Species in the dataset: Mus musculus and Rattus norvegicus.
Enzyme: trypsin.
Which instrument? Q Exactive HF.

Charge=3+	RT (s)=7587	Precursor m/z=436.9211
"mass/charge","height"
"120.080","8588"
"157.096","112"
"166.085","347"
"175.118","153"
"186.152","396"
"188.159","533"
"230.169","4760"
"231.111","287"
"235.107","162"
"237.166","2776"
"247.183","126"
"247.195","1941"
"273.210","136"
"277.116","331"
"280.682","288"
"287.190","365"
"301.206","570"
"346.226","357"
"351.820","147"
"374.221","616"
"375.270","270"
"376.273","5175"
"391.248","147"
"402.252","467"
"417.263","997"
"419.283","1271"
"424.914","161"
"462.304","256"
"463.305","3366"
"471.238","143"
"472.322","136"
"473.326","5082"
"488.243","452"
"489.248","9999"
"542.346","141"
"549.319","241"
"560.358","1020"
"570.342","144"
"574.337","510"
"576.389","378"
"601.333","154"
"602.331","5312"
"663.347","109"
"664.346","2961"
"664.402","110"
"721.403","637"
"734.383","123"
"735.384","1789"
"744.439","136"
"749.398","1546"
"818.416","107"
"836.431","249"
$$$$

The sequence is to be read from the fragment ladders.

From precursor m/z 436.9211 and charge 3+, the neutral mass comes to 1307.741 Da.

The y-ion series, read from the C-terminus, with a start of 19.018 (water plus a proton):
y1 376.273: +357.255 = K(+229.16)
y2 473.326: +97.053 = P
y3 560.358: +87.032 = S
Beyond the last y ion, up to the whole peptide (MH+): 748.39 = an open gap

The b series goes from the N-terminus, and its starting value is a proton (1.007):
b1 287.190: +286.183 = G with the terminal +229.16
b2 374.221: +87.031 = S
b3 489.248: +115.027 = D
b4 602.331: +113.083 = L/I
b5 749.398: +147.067 = F
b6 836.431: +87.033 = S
MH+ minus water minus the last b ion: 454.31 = a gap that could be K(+229.16) + P

Calculated mass 1307.749 Da; matched peptide (tmt)-GSDLFSPK(tmt). These steps cannot tell L from I.

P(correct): 99%
Ion assignments: immonium F (120.08), cleaved tag (230.17), FS internal (235.11), y2(2+) (237.17), y3(2+) (280.68), b1 (287.19), a2 (346.23), b2 (374.22), y1 (376.27), b3-H2O (471.24), y2 (473.33), b3 (489.25), y3-H2O (542.35), y3 (560.36), a4 (574.34), b4 (602.33), a5 (721.40), b5 (749.40), b6-H2O (818.42), b6 (836.43)
Likely co-fragmented peptide: (tmt)-ATFDAISK(tmt)/3 at m/z 437.59, with b2 (402.25), y2 (463.31), b3 (549.32), y3 (576.39), b4 (664.35), b5 (735.38)